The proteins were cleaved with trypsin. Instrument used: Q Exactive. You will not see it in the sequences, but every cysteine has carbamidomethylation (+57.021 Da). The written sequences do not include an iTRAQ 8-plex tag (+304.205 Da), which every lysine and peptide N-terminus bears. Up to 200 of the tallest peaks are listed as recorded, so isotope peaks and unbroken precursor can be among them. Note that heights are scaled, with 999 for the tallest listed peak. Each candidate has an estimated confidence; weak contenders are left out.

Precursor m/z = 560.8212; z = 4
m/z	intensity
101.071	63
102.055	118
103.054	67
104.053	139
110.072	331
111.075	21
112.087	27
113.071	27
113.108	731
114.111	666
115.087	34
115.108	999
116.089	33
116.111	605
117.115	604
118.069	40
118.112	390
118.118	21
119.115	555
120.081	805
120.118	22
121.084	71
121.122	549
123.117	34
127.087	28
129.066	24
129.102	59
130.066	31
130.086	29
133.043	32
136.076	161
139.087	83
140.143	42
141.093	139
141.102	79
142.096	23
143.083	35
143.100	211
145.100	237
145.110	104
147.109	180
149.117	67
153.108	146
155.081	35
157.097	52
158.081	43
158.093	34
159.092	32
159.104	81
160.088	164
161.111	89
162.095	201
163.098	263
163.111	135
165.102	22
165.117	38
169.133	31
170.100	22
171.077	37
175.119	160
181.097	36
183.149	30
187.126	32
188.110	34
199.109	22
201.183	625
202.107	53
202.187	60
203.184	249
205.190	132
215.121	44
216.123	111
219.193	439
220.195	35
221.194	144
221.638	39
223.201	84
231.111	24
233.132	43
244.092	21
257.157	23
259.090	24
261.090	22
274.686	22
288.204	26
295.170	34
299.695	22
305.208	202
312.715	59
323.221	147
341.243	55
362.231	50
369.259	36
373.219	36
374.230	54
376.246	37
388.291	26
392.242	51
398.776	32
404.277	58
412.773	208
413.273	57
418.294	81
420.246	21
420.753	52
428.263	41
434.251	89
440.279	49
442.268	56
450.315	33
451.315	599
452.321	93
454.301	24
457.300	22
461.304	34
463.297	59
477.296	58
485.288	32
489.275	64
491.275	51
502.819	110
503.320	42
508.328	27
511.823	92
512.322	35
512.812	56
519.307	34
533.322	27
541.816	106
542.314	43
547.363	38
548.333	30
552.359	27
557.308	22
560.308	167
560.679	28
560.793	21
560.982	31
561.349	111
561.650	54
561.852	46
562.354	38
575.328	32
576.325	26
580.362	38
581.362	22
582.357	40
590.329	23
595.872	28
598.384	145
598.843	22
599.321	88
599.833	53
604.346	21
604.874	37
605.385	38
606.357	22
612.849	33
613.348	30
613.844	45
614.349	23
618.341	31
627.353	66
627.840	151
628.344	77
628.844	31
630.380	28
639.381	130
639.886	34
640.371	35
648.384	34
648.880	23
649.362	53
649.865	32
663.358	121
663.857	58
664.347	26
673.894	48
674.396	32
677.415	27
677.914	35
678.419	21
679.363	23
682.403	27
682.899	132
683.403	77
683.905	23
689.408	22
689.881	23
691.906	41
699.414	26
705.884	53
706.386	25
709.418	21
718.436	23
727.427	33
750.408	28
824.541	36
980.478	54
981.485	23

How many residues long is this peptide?
Its length is 12 residues.

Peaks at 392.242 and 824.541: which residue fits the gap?
A gap of 432.299 fits lysine (K) with an iTRAQ 8-plex tag, residue mass 432.300.

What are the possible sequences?
SKPTVSSSMEFK
Probability: 0.99

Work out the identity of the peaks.
115.108 reporter ion, 113.108 reporter ion, 114.111 reporter ion, 116.111 reporter ion, 117.115 reporter ion, 451.315 y1, 119.115 reporter ion, 121.122 reporter ion, 118.112 reporter ion, 412.773 b2^2, 305.208 intact tag, 598.384 y2, 104.053 immonium M, 682.899 b8-H2O^2, 639.381 b7-H2O^2, 102.055 immonium E, 502.819 b4-H2O^2, 452.321 y1 iso1, 511.823 b4^2, 683.403 b8-H2O^2 iso1, 413.273 b2^2 iso1, 392.242 b1, 503.320 b4-H2O^2 iso1, 691.906 b8^2, 604.874 b6^2, 824.541 b2, 512.322 b4^2 iso1, 461.304 b3^2, 648.384 b7^2, 639.886 b7-H2O^2 iso1, 727.427 y3, 595.872 b6-H2O^2, 552.359 b5-H2O^2, 683.905 b8-H2O^2 iso2, 648.880 b7^2 iso1, 299.695 y2^2, 120.118 reporter ion, 709.418 y3-H2O, 118.118 reporter ion

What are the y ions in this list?
y1, y2 and y3.

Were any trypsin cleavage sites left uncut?
None were missed.

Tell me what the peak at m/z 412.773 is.
At m/z 412.773: b2^2, corresponding to the first 2 residues (SK), charge 2+.